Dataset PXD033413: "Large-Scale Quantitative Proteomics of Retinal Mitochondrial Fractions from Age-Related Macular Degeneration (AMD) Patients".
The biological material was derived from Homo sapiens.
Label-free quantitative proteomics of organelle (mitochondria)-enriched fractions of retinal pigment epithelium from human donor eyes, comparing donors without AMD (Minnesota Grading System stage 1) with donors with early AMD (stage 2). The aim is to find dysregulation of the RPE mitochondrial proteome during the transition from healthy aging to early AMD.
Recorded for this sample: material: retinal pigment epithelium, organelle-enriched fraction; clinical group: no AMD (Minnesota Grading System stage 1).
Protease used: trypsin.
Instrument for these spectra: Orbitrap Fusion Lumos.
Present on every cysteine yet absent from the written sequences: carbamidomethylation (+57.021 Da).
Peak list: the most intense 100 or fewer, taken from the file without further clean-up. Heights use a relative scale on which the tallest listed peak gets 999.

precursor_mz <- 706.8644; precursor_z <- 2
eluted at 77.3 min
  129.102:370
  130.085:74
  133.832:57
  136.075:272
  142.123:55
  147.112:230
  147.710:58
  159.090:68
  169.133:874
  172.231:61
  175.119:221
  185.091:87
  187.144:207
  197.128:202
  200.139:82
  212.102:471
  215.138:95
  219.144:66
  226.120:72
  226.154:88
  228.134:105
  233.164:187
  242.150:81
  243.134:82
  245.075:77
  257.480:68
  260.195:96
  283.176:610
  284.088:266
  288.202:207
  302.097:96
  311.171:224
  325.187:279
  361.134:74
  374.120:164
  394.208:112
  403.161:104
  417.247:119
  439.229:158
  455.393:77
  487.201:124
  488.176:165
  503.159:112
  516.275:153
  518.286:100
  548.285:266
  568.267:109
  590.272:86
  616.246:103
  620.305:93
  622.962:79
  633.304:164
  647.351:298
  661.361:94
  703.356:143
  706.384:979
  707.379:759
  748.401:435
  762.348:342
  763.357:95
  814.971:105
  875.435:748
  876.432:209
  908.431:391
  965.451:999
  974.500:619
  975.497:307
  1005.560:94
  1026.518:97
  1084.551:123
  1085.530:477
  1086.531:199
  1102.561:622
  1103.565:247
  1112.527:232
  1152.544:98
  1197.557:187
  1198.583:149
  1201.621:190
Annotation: 147.112 [y1 +K] | 260.195 [y2 +L] | 518.286 [y4 +EE] | 633.304 [y5 +D] | 762.348 [y6 +E] | 875.435 [y7 +L] | 974.500 [y8 +V] | 1102.561 [y9 +Q] | 1201.621 [y10 +V] | 212.102 [b3 +GGP] | 311.171 [b4 +V] | 439.229 [b5 +Q] | 129.102 [y1-H2O] | 130.085 [y1-NH3] | 1084.551 [y9-H2O] | 1085.530 [y9-NH3] | 283.176 [a4] | 325.187 [int PVQ] | 374.120 [int EDE] | 487.201 [int LEDE] | 503.159 [int EDEE] | 763.357 [y6 M+1] | 876.432 [y7 M+1] | 975.497 [y8 M+1] | 1086.531 [y9-NH3 M+1] | 1103.565 [y9 M+1]
ID: GGPVQVLEDEELK (confidence 99%)
Elemental formula: C61H101N15O23
Precursor mass error: -3.7 ppm
Explained intensity: 42%
Source protein: Methanethiol oxidase (SELENBP1, Q13228)
Residues: 358-370
Observed mass: 1411.714 Da
Residues the ladder does not order: G1-P3